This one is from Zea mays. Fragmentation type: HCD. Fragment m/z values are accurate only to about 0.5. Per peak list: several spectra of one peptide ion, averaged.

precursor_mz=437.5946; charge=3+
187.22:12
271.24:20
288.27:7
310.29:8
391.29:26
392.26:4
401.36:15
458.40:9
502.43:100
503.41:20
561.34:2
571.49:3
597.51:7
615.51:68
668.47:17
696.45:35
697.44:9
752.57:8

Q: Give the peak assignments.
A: 288.27 (y2 +LR) | 401.36 (y3 +L) | 502.43 (y4 +T) | 615.51 (y5 +I) | 752.57 (y6 +H) | 391.29 (b3 +ARY) | 696.45 (b6 +PAH) | 597.51 (y5-H2O) | 668.47 (a6) | 271.24 (y2-NH3 or b5-H2O²⁺) | 392.26 (b3 isotope) | 503.41 (y4 isotope) | 697.44 (b6 isotope)

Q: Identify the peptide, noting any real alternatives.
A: ARYPAHITLLR
Match probability: 0.99
Runners-up: none in contention

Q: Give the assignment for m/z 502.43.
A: m/z 502.43 is y4: the last 4 residues (TLLR), charge 1+.